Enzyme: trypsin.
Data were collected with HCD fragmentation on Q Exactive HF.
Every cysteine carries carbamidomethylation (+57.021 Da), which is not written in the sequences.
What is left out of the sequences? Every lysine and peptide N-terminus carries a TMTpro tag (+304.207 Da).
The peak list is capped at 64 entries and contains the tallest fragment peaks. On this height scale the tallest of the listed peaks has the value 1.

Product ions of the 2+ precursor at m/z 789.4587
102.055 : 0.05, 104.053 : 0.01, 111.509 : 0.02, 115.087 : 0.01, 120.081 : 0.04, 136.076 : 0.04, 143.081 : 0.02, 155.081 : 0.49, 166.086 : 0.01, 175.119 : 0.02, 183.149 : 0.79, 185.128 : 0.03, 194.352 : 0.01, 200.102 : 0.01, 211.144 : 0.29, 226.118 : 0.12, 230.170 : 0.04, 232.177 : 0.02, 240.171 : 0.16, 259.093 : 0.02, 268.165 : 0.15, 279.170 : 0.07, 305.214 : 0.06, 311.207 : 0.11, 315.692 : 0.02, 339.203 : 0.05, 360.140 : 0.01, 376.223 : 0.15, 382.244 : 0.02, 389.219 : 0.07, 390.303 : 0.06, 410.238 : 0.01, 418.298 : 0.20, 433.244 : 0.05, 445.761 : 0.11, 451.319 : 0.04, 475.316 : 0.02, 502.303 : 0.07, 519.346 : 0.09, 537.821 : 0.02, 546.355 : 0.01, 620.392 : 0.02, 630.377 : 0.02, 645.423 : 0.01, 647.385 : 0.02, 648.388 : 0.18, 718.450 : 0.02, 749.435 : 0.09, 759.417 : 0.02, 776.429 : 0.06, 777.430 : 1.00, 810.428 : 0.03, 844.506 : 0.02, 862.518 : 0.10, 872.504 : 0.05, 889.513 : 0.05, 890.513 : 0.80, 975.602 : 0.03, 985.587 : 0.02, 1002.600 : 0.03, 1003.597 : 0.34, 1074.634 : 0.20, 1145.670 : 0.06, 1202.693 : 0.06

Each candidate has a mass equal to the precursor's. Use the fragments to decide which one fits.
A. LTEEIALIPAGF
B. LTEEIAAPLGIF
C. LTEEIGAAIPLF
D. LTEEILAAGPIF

Choice D, LTEEILAAGPIF. The number of matched b and y ions is 7 for A, 7 for B, 9 for C and 13 for D.

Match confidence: 0.99
Interpreted peaks:
166.09  y1
279.17  y2
376.22  y3
433.24  y4
418.30  b1
519.35  b2
648.39  b3
777.43  b4
890.51  b5
1003.60  b6
1074.63  b7
1145.67  b8
1202.69  b9
630.38  b3-H2O
759.42  b4-H2O
872.50  b5-H2O
985.59  b6-H2O
390.30  a1
620.39  a3
749.44  a4
862.52  a5
975.60  a6
115.09  int AA-CO
143.08  int AA
155.08  int GP
183.15  int PI-CO
185.13  int LA
200.10  int AAG
211.14  int PI
226.12  int AGP
259.09  int EE
268.17  int GPI
339.20  int AGPI
360.14  int TEE
102.06  immonium E
120.08  immonium F
305.21  tag ion